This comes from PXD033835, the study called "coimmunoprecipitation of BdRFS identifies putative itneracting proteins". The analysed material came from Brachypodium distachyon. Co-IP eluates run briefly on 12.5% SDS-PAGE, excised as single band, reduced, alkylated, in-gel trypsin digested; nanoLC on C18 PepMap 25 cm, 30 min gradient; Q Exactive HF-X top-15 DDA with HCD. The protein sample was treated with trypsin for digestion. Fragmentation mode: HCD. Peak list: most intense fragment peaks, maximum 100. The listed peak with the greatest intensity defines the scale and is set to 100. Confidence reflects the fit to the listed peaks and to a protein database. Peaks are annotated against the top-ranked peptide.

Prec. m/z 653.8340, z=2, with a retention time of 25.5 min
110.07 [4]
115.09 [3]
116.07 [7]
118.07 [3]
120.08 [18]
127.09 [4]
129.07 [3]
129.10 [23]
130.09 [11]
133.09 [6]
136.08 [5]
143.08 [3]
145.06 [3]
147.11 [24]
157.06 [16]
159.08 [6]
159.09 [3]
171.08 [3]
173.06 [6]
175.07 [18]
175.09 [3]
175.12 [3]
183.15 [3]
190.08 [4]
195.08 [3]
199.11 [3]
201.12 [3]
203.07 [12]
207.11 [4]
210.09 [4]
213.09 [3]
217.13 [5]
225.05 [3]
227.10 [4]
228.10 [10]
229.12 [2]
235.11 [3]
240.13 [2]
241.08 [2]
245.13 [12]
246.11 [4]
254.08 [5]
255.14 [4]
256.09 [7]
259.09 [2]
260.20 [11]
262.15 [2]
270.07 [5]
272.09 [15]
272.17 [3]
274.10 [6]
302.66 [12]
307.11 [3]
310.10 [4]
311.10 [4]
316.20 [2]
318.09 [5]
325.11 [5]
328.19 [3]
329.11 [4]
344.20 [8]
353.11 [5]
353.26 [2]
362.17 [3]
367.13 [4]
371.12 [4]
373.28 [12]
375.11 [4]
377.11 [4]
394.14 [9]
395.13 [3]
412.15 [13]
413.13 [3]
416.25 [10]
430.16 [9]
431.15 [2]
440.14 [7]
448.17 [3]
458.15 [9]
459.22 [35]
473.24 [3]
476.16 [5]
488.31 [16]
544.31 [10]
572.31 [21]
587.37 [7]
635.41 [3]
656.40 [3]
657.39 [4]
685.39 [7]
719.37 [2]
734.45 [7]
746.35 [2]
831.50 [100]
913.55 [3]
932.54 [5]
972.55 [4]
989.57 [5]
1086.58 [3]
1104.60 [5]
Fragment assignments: 147.11 y1, 260.20 y2, 373.28 y3, 488.31 y4, 587.37 y5, 734.45 y6, 831.50 y7, 416.25 y7++, 932.54 y8, 989.57 y9, 1104.60 y10, 203.07 b2, 318.09 b3, 375.11 b4, 476.16 b5, 129.10 y1-H2O, 130.09 y1-NH3, 972.55 y9-NH3, 1086.58 y10-H2O, 458.15 b5-H2O, 175.07 a2, 448.17 a5, 256.09 internal DGT-H2O, 274.10 internal DGT, 328.19 internal VDI, 344.20 internal PFV, 362.17 internal FVD, 459.22 internal PFVD, 572.31 internal PFVDI, 685.39 internal PFVDIL, 120.08 imm(F)
Best hit: SS(+27.99)DGTPFVDILK (confidence 40%); S(+27.99)SDGTPFVDILK (confidence 40%); (+27.99)-SSDGTPFVDILK (confidence 5%)
Localization is not certain.
Taxon: Brachypodium distachyon
Observed mass: 1305.653 Da